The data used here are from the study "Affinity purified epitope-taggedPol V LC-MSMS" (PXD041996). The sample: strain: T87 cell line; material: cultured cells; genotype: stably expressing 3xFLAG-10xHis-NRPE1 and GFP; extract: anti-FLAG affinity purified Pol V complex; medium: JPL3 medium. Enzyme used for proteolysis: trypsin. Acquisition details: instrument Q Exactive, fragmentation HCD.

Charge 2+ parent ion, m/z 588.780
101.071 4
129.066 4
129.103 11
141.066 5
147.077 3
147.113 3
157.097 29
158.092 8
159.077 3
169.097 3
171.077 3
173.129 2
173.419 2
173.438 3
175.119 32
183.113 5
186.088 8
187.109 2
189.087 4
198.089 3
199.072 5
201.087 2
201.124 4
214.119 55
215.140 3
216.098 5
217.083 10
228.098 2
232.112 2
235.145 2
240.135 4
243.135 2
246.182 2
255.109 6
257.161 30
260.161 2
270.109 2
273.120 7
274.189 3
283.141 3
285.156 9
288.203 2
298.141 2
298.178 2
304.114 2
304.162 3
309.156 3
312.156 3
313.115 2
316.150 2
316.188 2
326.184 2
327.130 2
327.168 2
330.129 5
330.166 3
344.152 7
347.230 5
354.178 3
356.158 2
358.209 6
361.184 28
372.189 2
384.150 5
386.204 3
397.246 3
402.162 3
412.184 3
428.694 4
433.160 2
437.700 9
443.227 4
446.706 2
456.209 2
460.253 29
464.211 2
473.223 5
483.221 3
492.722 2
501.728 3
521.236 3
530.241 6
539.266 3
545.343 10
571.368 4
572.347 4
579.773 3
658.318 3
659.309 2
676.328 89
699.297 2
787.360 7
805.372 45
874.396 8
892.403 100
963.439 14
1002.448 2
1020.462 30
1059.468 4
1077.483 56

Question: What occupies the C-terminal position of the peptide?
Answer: Arginine, symbol R.

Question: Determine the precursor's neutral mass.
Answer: Take the m/z, subtract 1.00728, multiply what remains by 2, and you get 1175.545 Da.

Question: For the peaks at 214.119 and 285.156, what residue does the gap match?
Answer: The gap amounts to 71.037; the matching residue is alanine (A) at residue mass 71.037.

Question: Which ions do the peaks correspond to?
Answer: 101.07 -> int(GA-CO) | 129.07 -> int(GA) | 129.10 -> a2 | 141.07 -> int(AS-H2O) | 157.10 -> b2 | 158.09 -> y1-NH3 | 159.08 -> int(AS) | 175.12 -> y1 | 186.09 -> int(GGA) | 189.09 -> int(SE-CO) | 198.09 -> int(GAS-H2O) | 199.07 -> int(SE-H2O) | 214.12 -> b3 | 216.10 -> int(GAS) | 217.08 -> int(SE) | 257.16 -> a4 | 273.12 -> int(GGAS) | 285.16 -> b4 | 298.14 -> int(SEV-H2O) | 304.11 -> int(SES) | 304.16 -> y2 | 316.15 -> int(SEV) | 354.18 -> b5-H2O | 361.18 -> y3 | 372.19 -> b5 | 433.16 -> int(SESE) | 437.70 -> y8-H2O²⁺ | 443.23 -> y4-NH3 | 446.71 -> y8²⁺ | 460.25 -> y4 | 473.22 -> y9-H2O²⁺ | 483.22 -> b6-H2O | 501.73 -> y10-H2O²⁺ | 530.24 -> y11-H2O²⁺ | 579.77 -> p-H2O²⁺ | 658.32 -> y6-H2O | 676.33 -> y6 | 699.30 -> b8-H2O | 787.36 -> y7-H2O | 805.37 -> y7 | 874.40 -> y8-H2O | 892.40 -> y8 | 963.44 -> y9 | 1002.45 -> b11 | 1020.46 -> y10 | 1059.47 -> y11-H2O | 1077.48 -> y11

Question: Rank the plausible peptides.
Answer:
* VGGASESEVGER, probability 99%

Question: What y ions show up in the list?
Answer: y1, y2, y3, y4, y6, y7, y8, y9, y10 and y11.

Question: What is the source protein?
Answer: Chaperonin CPN60-like 2, mitochondrial (At3g13860, Q93ZM7), residues 411 to 422; number of other genes with the same peptide: 3.